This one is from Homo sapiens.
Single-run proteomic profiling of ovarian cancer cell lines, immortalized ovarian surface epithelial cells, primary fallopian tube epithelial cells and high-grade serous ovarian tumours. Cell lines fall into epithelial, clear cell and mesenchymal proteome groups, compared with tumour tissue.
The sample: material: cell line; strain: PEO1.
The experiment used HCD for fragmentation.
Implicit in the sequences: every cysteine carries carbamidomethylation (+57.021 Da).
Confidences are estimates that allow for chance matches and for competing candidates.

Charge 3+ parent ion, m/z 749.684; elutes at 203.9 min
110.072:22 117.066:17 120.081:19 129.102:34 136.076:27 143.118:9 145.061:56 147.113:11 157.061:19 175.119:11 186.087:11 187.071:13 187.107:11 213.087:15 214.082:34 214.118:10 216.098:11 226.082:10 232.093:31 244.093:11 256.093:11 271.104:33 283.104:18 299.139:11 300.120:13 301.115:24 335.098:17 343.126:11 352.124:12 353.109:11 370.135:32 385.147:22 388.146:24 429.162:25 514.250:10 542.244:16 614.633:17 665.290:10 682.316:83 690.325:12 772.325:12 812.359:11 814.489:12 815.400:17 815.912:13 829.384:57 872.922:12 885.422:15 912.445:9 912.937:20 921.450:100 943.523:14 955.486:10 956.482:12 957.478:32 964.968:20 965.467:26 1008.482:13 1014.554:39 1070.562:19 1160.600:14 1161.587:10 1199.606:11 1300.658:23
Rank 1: SGSSSPDSEITELKFPSINHD, 0.99
PTMs: none | Elemental formula: C95H147N25O38 | Bond coverage: 13 of 20 | From protein: CTP synthase 1 (CTPS1, P17812) | Neutral mass: 2246.030 Da | Residues the ladder does not order: S1-G2, D7-I10, P16-I18, H20-D21
Matched peaks:
110.072,imm(H)
117.066,a2
120.081,imm(F)
145.061,b2
213.087,internal PD
214.082,b3-H2O
232.093,b3
271.104,y2
300.120,internal SPD
301.115,b4-H2O
385.147,y3
388.146,b5-H2O
429.162,internal PDSE
542.244,internal PDSEI
665.290,y6-NH3
682.316,y6
812.359,y7-NH3
829.384,y7
872.922,y15(2+)
912.445,y16-H2O(2+)
912.937,y16-NH3(2+)
921.450,y16(2+)
957.478,y8
964.968,y17(2+)
965.467,y17(2+) M+1
1008.482,y18(2+)
1070.562,y9
1199.606,y10
1300.658,y11